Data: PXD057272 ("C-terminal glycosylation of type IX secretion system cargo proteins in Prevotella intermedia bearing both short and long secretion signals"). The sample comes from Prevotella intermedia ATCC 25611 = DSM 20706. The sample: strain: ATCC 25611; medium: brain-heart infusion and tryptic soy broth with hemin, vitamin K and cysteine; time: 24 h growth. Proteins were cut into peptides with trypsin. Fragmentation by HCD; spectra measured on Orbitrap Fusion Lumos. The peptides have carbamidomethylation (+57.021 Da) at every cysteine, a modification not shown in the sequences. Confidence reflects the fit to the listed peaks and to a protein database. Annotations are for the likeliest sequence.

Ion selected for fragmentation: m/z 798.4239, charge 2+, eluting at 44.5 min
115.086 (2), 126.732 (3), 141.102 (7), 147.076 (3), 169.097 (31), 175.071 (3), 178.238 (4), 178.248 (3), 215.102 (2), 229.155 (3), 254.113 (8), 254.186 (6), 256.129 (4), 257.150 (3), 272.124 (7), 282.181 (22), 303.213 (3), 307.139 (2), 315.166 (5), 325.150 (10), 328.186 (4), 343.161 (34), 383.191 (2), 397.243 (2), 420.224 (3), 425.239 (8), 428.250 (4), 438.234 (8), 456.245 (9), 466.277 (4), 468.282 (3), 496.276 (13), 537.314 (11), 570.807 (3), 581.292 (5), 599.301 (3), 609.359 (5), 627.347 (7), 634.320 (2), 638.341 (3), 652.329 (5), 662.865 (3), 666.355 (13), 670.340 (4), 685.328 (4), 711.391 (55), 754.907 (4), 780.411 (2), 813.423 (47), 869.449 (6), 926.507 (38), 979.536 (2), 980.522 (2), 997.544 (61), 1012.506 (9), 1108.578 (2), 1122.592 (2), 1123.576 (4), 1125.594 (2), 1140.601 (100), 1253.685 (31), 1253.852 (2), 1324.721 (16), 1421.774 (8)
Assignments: y_2 (303.21), y_3 (466.28), y_4 (537.31), y_5 (666.36), y_6 (813.42), y_7 (926.51), y_8 (997.54), y_9 (1140.60), y_9²⁺ (570.81), y_10 (1253.69), y_10²⁺ (627.35), y_11 (1324.72), y_11²⁺ (662.87), y_12 (1421.77), y_12²⁺ (711.39), y_13²⁺ (754.91), b_2 (175.07), b_3 (272.12), b_4 (343.16), b_5 (456.25), b_6 (599.30), b_7 (670.34), y_8-H2O (979.54), y_8-NH3 (980.52), y_9-H2O (1122.59), y_9-NH3 (1123.58), b_3-H2O (254.11), b_4-H2O (325.15), b_5-H2O (438.23), b_6-H2O (581.29), b_7-H2O (652.33), a_2 (147.08), a_4 (315.17), a_5 (428.25), int(PA-CO) (141.10), int(PA) (169.10), int(E[Methyl]A) (215.10), int(IE[Methyl]-CO) (229.16), int(SPA) (256.13), int(IE[Methyl]) (257.15), int(PAI) (282.18), int(AIE[Methyl]) (328.19), int(PAIE[Methyl]) (425.24), int(PAIE[Methyl]A) (496.28), int(PAIE[Methyl]AI) (609.36)
Ranked matches: {"SSPAIE[Methyl]AIFEAYRK": "fairly high, 90%"}
Mods: methylation on E6
Molecular formula: C73H114N18O22
Theoretical neutral mass: 1594.8355 Da
Precursor error: -1.4 ppm
Matched intensity: 91%
Backbone bonds with an ion: 12 of 13
Observed mass: 1594.833 Da